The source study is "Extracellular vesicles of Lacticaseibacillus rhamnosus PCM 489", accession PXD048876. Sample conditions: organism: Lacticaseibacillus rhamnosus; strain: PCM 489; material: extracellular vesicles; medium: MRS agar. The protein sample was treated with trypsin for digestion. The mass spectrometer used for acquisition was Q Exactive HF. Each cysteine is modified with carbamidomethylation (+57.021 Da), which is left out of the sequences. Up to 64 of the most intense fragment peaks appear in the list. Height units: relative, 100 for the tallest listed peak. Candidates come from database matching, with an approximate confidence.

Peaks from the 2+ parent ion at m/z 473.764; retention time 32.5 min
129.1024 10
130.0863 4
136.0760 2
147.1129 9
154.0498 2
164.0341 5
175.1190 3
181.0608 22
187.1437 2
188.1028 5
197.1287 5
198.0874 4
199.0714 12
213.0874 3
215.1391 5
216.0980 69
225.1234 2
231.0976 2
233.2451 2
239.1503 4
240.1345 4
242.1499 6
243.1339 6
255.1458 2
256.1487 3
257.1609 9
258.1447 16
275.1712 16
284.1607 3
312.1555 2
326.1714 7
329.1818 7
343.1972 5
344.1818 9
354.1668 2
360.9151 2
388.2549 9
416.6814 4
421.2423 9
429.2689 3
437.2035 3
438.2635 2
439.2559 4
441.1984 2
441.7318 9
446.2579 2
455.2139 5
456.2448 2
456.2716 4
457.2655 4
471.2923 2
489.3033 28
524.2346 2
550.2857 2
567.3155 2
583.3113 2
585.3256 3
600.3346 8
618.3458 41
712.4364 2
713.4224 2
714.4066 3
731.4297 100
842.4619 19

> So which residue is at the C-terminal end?
K (lysine).

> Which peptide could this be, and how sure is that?
SQLETLQK
Chance of being right: 0.99

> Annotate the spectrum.
y1 +K 147.11
y2 +Q 275.17
y3 +L 388.25
y4 +T 489.30
y5 +E 618.35
y6 +L 731.43
b2 +SQ 216.10
b3 +L 329.18
y1-H2O 129.10
y1-NH3 130.09
y2-H2O 257.16
y2-NH3 258.14
y4-H2O 471.29
y5-H2O 600.33
y6-H2O 713.42
y6-NH3 714.41
y7-NH3 842.46
y7-H2O 2+ 421.24
b2-H2O 198.09
b2-NH3 199.07
b3-NH3 312.16
b4-NH3 441.20
a2 188.10
int TL-CO 187.14
int TL-H2O 197.13
int ET-H2O 213.09
int TL 215.14
int LE-H2O 225.12
int ET 231.10
int QL 242.15
int LE 243.13
int LET-H2O 326.17
int TLQ 343.20
int LET 344.18
int LETL 457.27

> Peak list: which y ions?
y1, y2, y3, y4, y5 and y6.